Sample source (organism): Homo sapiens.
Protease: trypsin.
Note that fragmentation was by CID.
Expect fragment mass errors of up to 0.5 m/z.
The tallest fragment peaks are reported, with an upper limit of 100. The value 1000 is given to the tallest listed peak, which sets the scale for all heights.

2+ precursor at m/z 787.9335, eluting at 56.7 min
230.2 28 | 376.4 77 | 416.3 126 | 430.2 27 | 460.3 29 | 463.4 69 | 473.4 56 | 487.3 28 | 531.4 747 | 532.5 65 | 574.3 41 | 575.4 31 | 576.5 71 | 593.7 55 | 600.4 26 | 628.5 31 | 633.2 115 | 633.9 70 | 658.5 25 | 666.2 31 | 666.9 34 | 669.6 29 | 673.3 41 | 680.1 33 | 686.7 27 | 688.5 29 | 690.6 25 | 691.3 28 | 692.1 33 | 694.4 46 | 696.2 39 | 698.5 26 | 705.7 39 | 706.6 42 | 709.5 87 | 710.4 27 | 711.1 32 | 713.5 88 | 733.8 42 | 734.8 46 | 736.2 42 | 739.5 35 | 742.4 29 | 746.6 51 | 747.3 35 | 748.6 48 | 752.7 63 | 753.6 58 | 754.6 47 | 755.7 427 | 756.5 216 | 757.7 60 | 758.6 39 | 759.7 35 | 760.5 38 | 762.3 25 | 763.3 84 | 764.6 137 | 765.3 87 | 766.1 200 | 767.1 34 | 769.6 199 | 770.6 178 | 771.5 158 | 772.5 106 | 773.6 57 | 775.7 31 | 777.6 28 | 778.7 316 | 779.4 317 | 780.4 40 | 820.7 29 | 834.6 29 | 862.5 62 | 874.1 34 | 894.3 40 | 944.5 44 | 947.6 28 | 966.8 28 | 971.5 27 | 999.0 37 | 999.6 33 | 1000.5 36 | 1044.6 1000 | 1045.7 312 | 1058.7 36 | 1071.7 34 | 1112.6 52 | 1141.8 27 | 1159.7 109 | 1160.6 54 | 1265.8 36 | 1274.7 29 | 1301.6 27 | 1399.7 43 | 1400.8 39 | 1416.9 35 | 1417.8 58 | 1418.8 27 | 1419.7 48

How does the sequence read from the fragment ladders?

At charge 2+, a precursor m/z of 787.9335 gives a neutral mass of 1573.852 Da.

y series (read from the C-terminus; start 19.018, water plus a proton):
y1 376.4: +357.4 = K(+229.16)
y2 463.4: +87.0 = S
y3 576.5: +113.1 = L/I
y4 713.5: +137.0 = H
y6 947.6: +234.1 = maybe A + Y, or F + S, or H + P, or M(+15.99) + S; order not shown
y7 1044.6: +97.0 = P
y8 1159.7: +115.1 = D
y9 1274.7: +115.0 = D
Remaining mass between the last y ion and MH+: 300.2 = A with the terminal +229.16

b ladder, starting at 1.007 for a proton, read from the N-terminus:
b? 416.3: +415.3 = maybe W, or A + D, or E + G, or S + V, after taking off the terminal +229.16; order not shown
b? 531.4: +115.1 = D
b? 628.5: +97.1 = P
b? 862.5: +234.0 = maybe A + Y, or F + S, or H + P, or M(+15.99) + S; order not shown
b? 999.6: +137.1 = H
b? 1112.6: +113.0 = L/I
MH+ - H2O - last b ion: 444.2 = maybe K(+229.16) + S; order not shown

These singly charged ions give only part of the sequence: [TMT6plex]-ADDP<gap 234.0>HLSK[TMT6plex]. Each L may be isoleucine.

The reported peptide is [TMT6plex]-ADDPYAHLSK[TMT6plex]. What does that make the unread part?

234.0: YA, 234.100 by calculation
The peptide's calculated mass is 1573.851 Da.

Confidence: 0.99
Interpreted peaks:
y(1)	376.4
b(2)	416.3
y(2)	463.4
b(3)	531.4
b(3) M+1	532.5
y(3)	576.5
b(4)	628.5
y(4)	713.5
precursor-H2O²⁺	778.7
b(6)	862.5
y(6)	947.6
a(7)	971.5
b(7)	999.6
y(7)	1044.6
y(7) M+1	1045.7
b(8)	1112.6
y(8)-H2O	1141.8
y(8)	1159.7
y(8) M+1	1160.6
y(9)	1274.7